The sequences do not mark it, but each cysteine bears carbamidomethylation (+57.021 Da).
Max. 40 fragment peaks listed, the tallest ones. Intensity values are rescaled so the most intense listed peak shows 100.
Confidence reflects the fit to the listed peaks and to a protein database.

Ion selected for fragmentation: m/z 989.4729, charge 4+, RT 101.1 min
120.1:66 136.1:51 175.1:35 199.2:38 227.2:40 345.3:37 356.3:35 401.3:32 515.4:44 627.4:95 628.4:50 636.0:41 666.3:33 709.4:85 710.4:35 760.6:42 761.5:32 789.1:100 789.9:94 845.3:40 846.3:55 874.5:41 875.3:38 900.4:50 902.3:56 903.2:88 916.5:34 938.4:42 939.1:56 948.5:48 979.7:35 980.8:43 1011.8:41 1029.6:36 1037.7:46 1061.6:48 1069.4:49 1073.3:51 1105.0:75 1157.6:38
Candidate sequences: {"LPLGDEFQEQLESNFADM[Oxidation]ANIGGRPGGAITAGCFLSR": "fairly confident, 85%"}
Mods: oxidation on M18
Molecular formula: C170H264N48O57S2
Calculated mass: 3953.8676 Da
Precursor error: -1.3 ppm
Bonds covered: 11 of 36
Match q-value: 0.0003
Neutral mass: 3953.862 Da
Stretches of unproven order: L1-Q8, L11-F15, N20-I21, G23-S36
Peak identities: imm F 120.1, y1 175.1, y15^2 760.6, y16^2 789.1, b8 900.4, y18^2 902.3, y19^2 938.4, y20^2 1011.8, b9 1029.6, y21^2 1069.4, y22^2 1105.0, b10 1157.6

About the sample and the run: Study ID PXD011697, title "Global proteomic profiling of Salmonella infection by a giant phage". The sample: organism: Salmonella enterica serovar Typhimurium; material: cells; medium: M9CA medium with glucose. Peptides were generated by digestion with trypsin. The mass spectrometer used for acquisition was Orbitrap Fusion Lumos. Fragment tolerance: 0.5 m/z.